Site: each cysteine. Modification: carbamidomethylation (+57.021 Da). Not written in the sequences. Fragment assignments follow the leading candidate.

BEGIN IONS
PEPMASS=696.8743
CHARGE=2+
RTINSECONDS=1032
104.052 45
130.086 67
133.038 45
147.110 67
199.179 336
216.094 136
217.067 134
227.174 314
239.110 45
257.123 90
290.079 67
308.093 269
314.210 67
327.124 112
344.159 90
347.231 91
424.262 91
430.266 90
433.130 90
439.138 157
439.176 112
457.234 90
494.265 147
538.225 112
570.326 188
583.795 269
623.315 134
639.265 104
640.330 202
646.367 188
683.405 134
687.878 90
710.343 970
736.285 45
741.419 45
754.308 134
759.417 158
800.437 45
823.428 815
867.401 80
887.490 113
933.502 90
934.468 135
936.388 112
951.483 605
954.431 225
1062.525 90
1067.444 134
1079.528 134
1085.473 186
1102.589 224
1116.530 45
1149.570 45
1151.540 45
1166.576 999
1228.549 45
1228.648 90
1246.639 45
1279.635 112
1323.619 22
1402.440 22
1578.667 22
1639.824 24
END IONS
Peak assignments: imm. M = 104.05, y1-NH3 = 130.09, y1 = 147.11, a2 = 199.18, b2 = 227.17, internal QQ = 257.12, b3 = 314.21, internal SQQ = 344.16, y3 = 347.23, b4-H2O = 424.26, y4-CH4SO = 430.27, y4 = 494.27, b5 = 570.33, y10++ = 583.80, y5 = 623.32, y11++ = 640.33, b6 = 683.41, parent-H2O++ = 687.88, y6 = 710.34, y7 = 823.43, y8-CH4SO = 887.49, y8-NH3 = 934.47, y8 = 951.48, y9-NH3 = 1062.53, y9 = 1079.53, b10-NH3 = 1116.53, y10 = 1166.58, b11-H2O = 1228.65, b11 = 1246.64, y11 = 1279.64
Putative peptide: ILSQQISEM(ox)SIK
Match probability: 99%
Molecular formula: C59H105N15O21S
Calculated monoisotopic mass: 1391.7330 Da
Mass error: +0.7 ppm
Matched intensity: 66%
Observed mass: 1391.734 Da

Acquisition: Source organism: Arabidopsis thaliana. Sample details: material: seedlings, GFP immunoprecipitate; extract: anti-GFP co-immunoprecipitation. Enzyme used for proteolysis: trypsin. The peptides were measured on TripleTOF 5600.